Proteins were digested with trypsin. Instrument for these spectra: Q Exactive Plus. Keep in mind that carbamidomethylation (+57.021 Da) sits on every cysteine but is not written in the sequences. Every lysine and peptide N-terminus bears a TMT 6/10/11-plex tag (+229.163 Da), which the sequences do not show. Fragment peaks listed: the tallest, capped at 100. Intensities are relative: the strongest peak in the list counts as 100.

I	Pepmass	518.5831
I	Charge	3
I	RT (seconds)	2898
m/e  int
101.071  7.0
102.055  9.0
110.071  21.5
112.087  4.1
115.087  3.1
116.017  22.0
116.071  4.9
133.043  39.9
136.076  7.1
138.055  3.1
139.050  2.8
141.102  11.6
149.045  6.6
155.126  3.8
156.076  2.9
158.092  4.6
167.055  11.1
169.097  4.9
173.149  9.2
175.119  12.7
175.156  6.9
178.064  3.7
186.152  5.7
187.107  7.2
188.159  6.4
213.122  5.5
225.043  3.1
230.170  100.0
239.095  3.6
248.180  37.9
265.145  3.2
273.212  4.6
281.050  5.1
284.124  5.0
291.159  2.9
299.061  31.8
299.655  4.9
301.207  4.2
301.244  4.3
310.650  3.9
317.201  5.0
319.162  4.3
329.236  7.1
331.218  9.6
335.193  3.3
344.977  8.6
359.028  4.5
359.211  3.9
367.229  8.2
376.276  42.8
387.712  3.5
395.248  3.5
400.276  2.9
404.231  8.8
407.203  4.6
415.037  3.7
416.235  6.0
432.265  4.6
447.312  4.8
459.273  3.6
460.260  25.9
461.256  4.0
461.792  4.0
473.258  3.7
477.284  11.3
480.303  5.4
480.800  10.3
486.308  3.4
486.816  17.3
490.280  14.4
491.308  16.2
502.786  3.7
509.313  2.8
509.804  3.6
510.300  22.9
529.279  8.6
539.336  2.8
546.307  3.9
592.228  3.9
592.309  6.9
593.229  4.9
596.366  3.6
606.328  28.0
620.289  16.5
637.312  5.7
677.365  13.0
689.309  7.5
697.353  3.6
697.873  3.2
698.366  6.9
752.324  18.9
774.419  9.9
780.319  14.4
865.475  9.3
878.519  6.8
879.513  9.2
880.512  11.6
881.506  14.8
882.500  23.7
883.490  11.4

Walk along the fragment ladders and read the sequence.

The 3+ precursor at m/z 518.5831 corresponds to a neutral mass of 1552.727 Da.

Take water plus a proton (19.018) as the start and read the y series from the C-terminus:
y1 376.276: +357.258 = K(+229.16)
y3 606.328: +230.052 = possibly D + D
y4 677.365: +71.037 = A
y5 774.419: +97.054 = P
Mass difference, last y ion to MH+: 779.32 = an unresolved gap

b series read N-terminus first; origin at a proton (1.007):
b1 331.218: +330.211 = T with the terminal +229.16
b2 460.260: +129.042 = E
b3 620.289: +160.029 = C(+57.02)
b4 780.319: +160.030 = C(+57.02)

Together the steps give TECCPA[230.052]K, with each open stretch written as its mass.

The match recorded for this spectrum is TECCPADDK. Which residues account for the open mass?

230.052 = DD (calculated 230.054)
Whole peptide: calculated 1552.727 Da, measured 1552.727.

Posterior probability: 99%
Peak annotations: 376.276 y1, 606.328 y3, 677.365 y4, 774.419 y5, 387.712 y5 2+, 331.218 b1, 460.260 b2, 620.289 b3, 780.319 b4, 432.265 a2, 752.324 a4, 102.055 imm E, 133.043 imm C(cam), 230.170 tag ion